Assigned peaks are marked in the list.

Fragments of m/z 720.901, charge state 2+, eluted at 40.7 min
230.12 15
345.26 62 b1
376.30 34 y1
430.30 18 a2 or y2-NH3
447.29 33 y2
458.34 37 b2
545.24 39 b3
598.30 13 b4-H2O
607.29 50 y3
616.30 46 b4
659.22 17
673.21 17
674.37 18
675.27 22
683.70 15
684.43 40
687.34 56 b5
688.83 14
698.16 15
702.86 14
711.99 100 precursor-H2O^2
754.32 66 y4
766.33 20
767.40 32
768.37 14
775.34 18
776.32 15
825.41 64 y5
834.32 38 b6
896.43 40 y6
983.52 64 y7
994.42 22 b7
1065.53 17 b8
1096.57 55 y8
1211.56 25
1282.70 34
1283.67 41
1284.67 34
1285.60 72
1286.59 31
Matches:
* (+229.16)-DLSAAFC(+57.02)AK(+229.16)	99%
Theoretical neutral mass: 1439.7848 Da
Share of listed intensity explained: 62%
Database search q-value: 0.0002
Source protein: Cytochrome c oxidase assembly protein COX18, mitochondrial (Cox18, Q8VC74)
Protein positions: 317-325
Species: Mus musculus
Observed mass: 1439.787 Da
Order taken from the database: none

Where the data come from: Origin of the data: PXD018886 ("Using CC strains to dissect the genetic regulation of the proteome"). The biological source of the sample is Mus musculus. The sample: material: liver; strain: Collaborative Cross inbred strains (mixed); mixed: 10 Collaborative Cross mice of both sexes plus pooled reference channel. Proteins were proteolysed with trypsin. MS/MS on Orbitrap Fusion Lumos, fragmentation by CID. Low-resolution MS/MS; allow 0.5 m/z on fragment masses.